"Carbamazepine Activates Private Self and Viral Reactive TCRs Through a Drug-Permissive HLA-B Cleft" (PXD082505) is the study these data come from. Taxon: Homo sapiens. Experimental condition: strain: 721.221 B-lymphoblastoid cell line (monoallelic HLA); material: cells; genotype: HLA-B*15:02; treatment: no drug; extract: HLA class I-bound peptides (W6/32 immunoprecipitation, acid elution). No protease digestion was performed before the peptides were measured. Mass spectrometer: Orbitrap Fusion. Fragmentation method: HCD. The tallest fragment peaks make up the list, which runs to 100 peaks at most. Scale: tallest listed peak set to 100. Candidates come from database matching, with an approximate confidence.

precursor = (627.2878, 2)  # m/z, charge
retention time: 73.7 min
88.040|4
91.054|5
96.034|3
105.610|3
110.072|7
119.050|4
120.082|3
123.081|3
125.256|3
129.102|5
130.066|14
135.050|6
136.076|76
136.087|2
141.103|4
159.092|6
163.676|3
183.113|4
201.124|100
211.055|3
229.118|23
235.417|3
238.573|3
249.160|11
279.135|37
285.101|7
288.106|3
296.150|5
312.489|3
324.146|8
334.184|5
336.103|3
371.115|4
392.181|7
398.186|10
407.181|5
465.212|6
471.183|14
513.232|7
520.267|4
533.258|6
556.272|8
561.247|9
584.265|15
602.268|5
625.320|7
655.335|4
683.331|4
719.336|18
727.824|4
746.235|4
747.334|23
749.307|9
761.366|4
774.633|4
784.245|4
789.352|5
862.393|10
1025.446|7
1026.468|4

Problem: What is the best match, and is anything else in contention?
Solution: DLYLM[+15.9949]HWPY [almost certain]

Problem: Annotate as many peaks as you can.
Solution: 88.040 = a1; 110.072 = immonium H; 136.076 = immonium Y; 159.092 = immonium W; 201.124 = a2; 229.118 = b2; 279.135 = y2; 285.101 = int. M[+15.9949]H; 296.150 = int. HW-CO; 324.146 = int. HW; 392.181 = b3; 398.186 = int. LM[+15.9949]H; 465.212 = y3; 471.183 = int. M[+15.9949]HW; 513.232 = y7++; 561.247 = int. YLM[+15.9949]H; 584.265 = y4-H2O; 602.268 = y4; 749.307 = y5; 761.366 = a6; 789.352 = b6; 862.393 = y6; 1025.446 = y7